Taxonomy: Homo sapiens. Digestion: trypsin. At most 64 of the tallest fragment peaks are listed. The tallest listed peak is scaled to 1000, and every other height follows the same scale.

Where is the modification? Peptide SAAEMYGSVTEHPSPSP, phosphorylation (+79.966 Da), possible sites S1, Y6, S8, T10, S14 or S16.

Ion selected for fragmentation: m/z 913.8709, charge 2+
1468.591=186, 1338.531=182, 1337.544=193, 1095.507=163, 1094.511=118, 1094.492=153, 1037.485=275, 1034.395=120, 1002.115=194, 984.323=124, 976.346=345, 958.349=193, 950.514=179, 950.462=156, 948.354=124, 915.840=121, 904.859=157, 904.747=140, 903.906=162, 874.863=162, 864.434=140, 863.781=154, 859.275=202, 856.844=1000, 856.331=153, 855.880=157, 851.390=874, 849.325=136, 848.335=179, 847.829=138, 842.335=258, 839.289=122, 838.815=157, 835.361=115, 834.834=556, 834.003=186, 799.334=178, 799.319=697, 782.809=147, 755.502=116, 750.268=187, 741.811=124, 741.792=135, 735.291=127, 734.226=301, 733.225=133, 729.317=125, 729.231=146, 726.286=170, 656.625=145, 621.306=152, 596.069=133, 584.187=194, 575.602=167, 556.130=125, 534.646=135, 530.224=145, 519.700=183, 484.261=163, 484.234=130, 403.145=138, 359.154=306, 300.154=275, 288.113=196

The peptide is SAAEMY(ph)GSVTEHPSPSP; the site is Y6. Y6, not S8, is consistent with b6 at 733.225, y10 at 1037.485 and y11 at 1094.511. The observation of y8 at 851.390, b9 at 976.346 and y10 at 1037.485 is consistent with Y6 and inconsistent with T10. On the basis of b4 at 359.154, y14^2 at 799.319 and y15^2 at 834.834, the site that fits is Y6, not S1.

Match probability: 99%
Assigned peaks:
300.154  y3
359.154  b4
484.234  y5
621.306  y6
733.225  b6
799.319  y14^2
834.834  y15^2
851.390  y8
856.331  b16^2
859.275  b8-H2O
904.859  precursor-H2O^2
948.354  a9
950.462  y9
958.349  b9-H2O
976.346  b9
1037.485  y10
1094.511  y11
1337.544  y12
1468.591  y13